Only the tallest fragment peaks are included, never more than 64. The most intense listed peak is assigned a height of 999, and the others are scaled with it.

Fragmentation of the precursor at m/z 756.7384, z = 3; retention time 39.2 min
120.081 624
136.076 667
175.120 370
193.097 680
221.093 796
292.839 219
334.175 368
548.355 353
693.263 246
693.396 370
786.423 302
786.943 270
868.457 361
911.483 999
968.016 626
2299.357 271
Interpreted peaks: y1 +R (175.12) | y4 +LFL (548.36) | y11^2+ (693.40) | y13^2+ +GE (786.42) | y15^2+ +SY (911.48) | y16^2+ +L (968.02) | b2 +GY (221.09) | b3 +L (334.18) | a2 (193.10) | imm F (120.08) | imm Y (136.08)
Best hit: GYLLSYGEVIERPQDLFLR
Assignment confidence: very likely, 90%
Modified residues: none
Error: -0.7 ppm
Share of listed intensity explained: 82%
Protein match: Ribonucleoside-diphosphate reductase (H312_00413, A0A059F5B9)
Precursor neutral mass: 2267.193 Da
Order taken from the database: G1-Y2, S5-Y6, G7-E8, V9-D15, L16-L18

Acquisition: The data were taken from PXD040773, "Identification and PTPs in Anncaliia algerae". The sample was sourced from Anncaliia algerae. The sample: material: purified polar tubes from germinated spores; extract: sequential extract: 2.5% SDS, then 2.5% SDS with 100 mM DTT. Proteins were digested with trypsin. MS2 spectra: HCD, acquired on Q Exactive HF.